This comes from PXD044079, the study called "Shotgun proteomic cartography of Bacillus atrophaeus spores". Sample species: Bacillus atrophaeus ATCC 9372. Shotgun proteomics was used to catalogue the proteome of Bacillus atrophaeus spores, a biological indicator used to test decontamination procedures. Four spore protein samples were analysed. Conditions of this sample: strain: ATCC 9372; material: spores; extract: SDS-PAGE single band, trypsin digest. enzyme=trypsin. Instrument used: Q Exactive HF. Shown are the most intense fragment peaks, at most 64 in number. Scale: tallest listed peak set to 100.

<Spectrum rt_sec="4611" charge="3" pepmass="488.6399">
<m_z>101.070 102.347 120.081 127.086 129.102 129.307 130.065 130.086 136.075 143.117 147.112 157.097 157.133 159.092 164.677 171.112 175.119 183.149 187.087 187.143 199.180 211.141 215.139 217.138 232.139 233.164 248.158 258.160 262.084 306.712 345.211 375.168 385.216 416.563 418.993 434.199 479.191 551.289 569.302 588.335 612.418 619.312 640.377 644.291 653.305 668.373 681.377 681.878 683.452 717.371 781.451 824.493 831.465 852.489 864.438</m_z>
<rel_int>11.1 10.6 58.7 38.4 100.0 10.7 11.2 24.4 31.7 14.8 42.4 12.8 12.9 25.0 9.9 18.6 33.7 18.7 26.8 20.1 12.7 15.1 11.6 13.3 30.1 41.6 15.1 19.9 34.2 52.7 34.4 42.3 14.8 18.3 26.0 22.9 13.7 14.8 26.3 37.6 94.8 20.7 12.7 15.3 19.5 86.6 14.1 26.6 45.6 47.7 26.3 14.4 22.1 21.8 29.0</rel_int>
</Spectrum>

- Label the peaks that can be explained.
  - y5, 612.418
- b6, 668.373
- y5^2, 306.712
- y6, 683.452
- b2-17^2, 127.086
- y1, 175.119
- b5, 569.302
- b7, 781.451
- b8, 852.489
- b3, 385.216
- b5-18, 551.289
- a8, 824.493
- a6, 640.377

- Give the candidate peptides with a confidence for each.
  #1 RIDPSVLAPLVKR	99%

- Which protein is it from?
  inositol-phosphate phosphatase (BATR1942_05110, A0ABM5LVY5), residues 168 to 180.

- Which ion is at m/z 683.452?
  Peak at m/z 683.452, assigned y6: the last 6 residues (APLVKR), charge 1+.

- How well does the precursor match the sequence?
  Theoretical m/z = 488.6401, thus error = -0.3 ppm.

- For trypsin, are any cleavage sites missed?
  2 missed, following R1 and K12.